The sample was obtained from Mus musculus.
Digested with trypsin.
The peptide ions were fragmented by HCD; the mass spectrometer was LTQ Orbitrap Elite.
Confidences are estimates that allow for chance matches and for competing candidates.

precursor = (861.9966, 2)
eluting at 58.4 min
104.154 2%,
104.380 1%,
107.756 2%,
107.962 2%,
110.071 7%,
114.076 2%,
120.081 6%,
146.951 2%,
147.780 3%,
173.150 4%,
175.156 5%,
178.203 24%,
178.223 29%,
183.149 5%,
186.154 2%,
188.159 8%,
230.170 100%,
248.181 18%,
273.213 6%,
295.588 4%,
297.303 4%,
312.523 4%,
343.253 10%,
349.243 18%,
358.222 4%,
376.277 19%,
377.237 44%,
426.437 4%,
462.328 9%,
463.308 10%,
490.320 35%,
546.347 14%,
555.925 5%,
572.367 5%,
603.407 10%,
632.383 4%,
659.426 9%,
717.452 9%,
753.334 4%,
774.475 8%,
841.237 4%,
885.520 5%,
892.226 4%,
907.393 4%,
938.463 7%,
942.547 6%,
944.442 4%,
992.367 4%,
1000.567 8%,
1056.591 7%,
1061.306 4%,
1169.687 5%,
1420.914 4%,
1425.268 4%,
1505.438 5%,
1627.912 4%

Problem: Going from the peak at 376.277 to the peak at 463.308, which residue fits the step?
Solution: The match is serine (S): gap 87.031, residue mass 87.032.

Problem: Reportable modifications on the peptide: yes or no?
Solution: Yes, list a TMT 6/10/11-plex tag on the N-terminus, oxidation on M9 and a TMT 6/10/11-plex tag on K11.

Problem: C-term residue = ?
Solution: Lysine, written K.

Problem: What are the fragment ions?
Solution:
mz,ion
376.277,y1 +K(tmt)
463.308,y2 +S
377.237,b1 +(tmt)-F
490.320,b2 +L
603.407,b3 +I
717.452,b4 +N
774.475,b5 +G
1000.567,b7 +PE
546.347,y3-CH4SO
659.426,y4-CH4SO
885.520,y6-CH4SO
942.547,y7-CH4SO
1056.591,y8-CH4SO
349.243,a1
462.328,a2
120.081,Imm-F
230.170,cleaved tag

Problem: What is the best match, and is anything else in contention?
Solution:
* (tmt)-FLINGPEIM(ox)SK(tmt) - 0.99

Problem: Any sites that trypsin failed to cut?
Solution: The peptide contains none.

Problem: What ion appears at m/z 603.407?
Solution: The peak at m/z 603.407 is b3: the first 3 residues (FLI), charge 1+.